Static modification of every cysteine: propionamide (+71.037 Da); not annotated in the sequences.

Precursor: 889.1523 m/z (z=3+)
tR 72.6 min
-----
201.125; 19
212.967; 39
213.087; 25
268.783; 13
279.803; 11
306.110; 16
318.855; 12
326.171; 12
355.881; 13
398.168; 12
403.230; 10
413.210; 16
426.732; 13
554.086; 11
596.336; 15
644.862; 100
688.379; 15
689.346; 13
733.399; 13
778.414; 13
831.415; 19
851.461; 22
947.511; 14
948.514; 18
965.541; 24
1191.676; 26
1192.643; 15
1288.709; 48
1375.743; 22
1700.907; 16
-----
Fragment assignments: 733.399 [y6], 1191.676 [y10], 596.336 [y10 2+], 1288.709 [y11 +P], 644.862 [y11 2+], 1375.743 [y12 +S], 688.379 [y12 2+], 1700.907 [y15 +PDI], 965.541 [b10], 778.414 [b8-NH3], 948.514 [b10-NH3], 201.125 [IS internal], 213.087 [PD internal], 326.171 [LPD internal]
Matches:
- PSVVNLGQGLPDISPPVYVKEELSK (tentative)
Observed mass: 2664.435 Da

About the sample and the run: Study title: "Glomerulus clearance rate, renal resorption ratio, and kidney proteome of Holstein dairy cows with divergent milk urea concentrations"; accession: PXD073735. The sample originates from Bos taurus. The protease here was trypsin. Mass spectrometer used: Q Exactive HF.